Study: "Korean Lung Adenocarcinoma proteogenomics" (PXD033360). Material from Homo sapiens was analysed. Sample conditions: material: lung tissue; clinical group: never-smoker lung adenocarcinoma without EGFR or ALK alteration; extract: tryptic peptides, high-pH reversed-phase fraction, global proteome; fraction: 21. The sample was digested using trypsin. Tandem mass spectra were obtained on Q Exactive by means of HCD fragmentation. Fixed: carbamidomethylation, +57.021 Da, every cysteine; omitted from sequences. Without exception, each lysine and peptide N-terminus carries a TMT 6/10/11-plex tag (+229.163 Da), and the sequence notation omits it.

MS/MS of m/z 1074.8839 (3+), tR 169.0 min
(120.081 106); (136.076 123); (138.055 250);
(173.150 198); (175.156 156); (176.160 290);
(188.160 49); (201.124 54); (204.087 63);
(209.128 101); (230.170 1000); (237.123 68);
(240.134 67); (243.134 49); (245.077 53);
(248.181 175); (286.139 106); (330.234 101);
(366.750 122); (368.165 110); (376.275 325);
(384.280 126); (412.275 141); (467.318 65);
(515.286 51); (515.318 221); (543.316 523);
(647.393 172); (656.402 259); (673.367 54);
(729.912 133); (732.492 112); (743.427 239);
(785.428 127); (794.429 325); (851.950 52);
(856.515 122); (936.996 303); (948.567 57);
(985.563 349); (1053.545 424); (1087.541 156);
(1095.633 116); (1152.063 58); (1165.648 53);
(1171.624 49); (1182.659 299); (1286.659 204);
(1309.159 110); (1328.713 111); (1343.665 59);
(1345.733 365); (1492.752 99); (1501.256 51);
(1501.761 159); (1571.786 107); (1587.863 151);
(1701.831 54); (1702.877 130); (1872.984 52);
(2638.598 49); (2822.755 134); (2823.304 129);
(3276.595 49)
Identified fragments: 376.275 = y1 | 732.492 = y4 | 366.750 = y4++ | 948.567 = y6 | 1095.633 = y7 | 1182.659 = y8 | 1345.733 = y9 | 673.367 = y9++ | 729.912 = y10++ | 1587.863 = y11 | 794.429 = y11++ | 1702.877 = y12 | 851.950 = y12++ | 1872.984 = y14 | 936.996 = y14++ | 1087.541 = y17++ | 1152.063 = y18++ | 1165.648 = y8-NH3 | 1328.713 = y9-NH3 | 785.428 = y11-H2O++ | 412.275 = b2-CH4SO | 543.316 = b3-CH4SO | 656.402 = b4-CH4SO | 743.427 = b5-CH4SO | 856.515 = b6-CH4SO | 985.563 = b7-CH4SO | 1171.624 = b9-CH4SO | 1343.665 = b11-CH4SO | 1571.786 = b13-CH4SO | 1053.545 = parent-CH4SO+++ | 286.139 = DGL internal | 120.081 = imm F | 136.076 = imm Y | 230.170 = tag ion
Best match: M(+15.99)VMISLEGEDGLDEIYSFSESLRK
Confidence in the match: 55%
Next best: MVM(+15.99)ISLEGEDGLDEIYSFSESLRK (confidence 45%)
Source protein: X-ray repair cross-complementing protein 5 (XRCC5, P13010)
Position in protein: 210-233
Taxon: Homo sapiens
Neutral mass: 3221.630 Da